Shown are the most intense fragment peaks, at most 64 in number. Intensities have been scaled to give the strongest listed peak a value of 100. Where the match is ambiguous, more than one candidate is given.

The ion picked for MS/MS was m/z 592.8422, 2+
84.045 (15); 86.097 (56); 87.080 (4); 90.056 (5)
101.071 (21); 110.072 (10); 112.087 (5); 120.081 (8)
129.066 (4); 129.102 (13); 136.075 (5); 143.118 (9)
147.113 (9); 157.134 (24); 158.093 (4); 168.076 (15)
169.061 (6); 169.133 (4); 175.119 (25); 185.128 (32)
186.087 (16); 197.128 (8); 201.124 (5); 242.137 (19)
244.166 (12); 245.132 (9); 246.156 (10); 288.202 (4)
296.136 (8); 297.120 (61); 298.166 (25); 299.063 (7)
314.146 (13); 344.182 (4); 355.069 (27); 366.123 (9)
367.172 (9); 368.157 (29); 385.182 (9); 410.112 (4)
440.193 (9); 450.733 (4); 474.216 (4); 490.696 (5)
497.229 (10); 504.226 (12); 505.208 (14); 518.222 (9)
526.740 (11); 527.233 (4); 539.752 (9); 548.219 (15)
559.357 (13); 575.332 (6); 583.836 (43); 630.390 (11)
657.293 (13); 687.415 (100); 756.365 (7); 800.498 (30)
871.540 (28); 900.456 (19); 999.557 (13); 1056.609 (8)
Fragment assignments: 84.045 = immonium Q-NH3; 86.097 = immonium L/I; 101.071 = a1; 112.087 = immonium R-NH3; 129.066 = int. GA; 157.134 = int. AI-CO; 158.093 = a2; 168.076 = b2-H2O; 169.061 = b2-NH3; 175.119 = y1; 185.128 = int. AI; 186.087 = b2; 201.124 = int. VT; 288.202 = y2; 296.136 = b3-H2O; 297.120 = b3-NH3; 314.146 = b3; 367.172 = b4-H2O; 368.157 = b4-NH3; 385.182 = b4; 559.357 = y5; 583.836 = precursor-H2O++; 630.390 = y6; 687.415 = y7; 800.498 = y8; 871.540 = y9; 1056.609 = y11
Candidates: {"QGQAIGAAVTLR": 0.99}
Mods: none
Calculated mass: 1183.6673 Da
Share of listed intensity explained: 62%
Stretches of unproven order: A8-T10

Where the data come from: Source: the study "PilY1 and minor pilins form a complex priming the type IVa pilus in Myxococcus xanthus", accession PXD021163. Species: Myxococcus xanthus DK 1622. Experimental condition: strain: DK1622 derivative. Peptides were produced with trypsin as the protease. Instrument = Q Exactive.